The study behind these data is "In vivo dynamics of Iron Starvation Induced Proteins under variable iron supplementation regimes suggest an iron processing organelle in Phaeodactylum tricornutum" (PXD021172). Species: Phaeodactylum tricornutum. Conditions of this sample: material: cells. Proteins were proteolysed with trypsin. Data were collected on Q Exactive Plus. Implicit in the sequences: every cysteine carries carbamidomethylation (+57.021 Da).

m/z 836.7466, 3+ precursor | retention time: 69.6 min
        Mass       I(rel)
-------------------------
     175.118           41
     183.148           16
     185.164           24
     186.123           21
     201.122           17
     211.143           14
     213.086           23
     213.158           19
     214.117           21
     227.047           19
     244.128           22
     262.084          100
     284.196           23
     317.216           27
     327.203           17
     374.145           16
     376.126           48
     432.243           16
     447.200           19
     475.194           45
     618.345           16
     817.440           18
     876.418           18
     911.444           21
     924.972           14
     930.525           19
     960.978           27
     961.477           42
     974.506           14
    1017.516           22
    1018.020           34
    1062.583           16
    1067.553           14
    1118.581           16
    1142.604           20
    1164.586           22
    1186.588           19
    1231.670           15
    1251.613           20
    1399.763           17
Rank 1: TCNVIVAIEEQSPDIAQSVDAVK + a sodium ion in place of a proton (+21.982 Da) (site open), strong
Measured neutral mass: 2507.218 Da
Assigned peaks: int VI-CO at 185.164, int NV-CO at 186.123, int VI at 213.158, int NV at 214.117, b2 at 262.084, int IVA at 284.196, y3 at 317.216, int NVI at 327.203, int CNV at 374.145, b3 at 376.126, y4 at 432.243, a4 at 447.200, b4 at 475.194, y6 at 618.345, y8 at 817.440, y17²⁺ at 911.444, y9 at 930.525, y18²⁺ at 960.978, y18²⁺ 13C at 961.477, y19²⁺ at 1017.516, y19²⁺ 13C at 1018.020, y11 at 1164.586, y12 at 1251.613